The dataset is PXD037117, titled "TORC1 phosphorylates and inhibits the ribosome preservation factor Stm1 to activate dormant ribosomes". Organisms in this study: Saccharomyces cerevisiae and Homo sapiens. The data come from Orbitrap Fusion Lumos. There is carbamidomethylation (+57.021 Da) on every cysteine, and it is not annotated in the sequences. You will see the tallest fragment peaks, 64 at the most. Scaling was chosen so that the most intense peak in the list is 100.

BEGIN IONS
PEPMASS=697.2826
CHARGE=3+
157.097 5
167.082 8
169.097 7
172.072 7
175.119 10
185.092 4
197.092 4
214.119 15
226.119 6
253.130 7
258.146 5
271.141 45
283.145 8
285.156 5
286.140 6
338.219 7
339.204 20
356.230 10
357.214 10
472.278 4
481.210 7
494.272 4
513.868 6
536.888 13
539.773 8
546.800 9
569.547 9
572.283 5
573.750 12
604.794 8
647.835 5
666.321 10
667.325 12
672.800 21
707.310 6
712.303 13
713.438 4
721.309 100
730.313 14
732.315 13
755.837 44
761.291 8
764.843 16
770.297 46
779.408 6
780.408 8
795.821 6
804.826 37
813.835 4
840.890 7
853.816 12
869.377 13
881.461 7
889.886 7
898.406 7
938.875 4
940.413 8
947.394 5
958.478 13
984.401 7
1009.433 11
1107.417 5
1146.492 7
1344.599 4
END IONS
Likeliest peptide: VNGLPS(+79.97)PTHS(+79.97)AHCSFYR
Match probability: 0.98
PTMs: phosphorylation on S6 and phosphorylation on S10; Calculated mass: 2088.8278 Da; Mass error: -0.9 ppm; Matched intensity: 32%; Backbone bonds with an ion: 9 of 16; Neutral mass: 2088.826 Da
Matched peaks:
y1 175.119
b2-NH3 197.092
b2 214.119
b3-H2O 253.130
b3 271.141
internal-NGL 285.156
y4 572.283
y9-H3PO4++ 573.750
y11-H3PO4++ 672.800
y5 732.315
y13-H3PO4++ 804.826
y13++ 853.816
y6 869.377
y15-H3PO4++ 889.886
y15++ 938.875
y7 940.413
y8-H3PO4 1009.433
y8 1107.417
y9-H3PO4 1146.492
y11-H3PO4 1344.599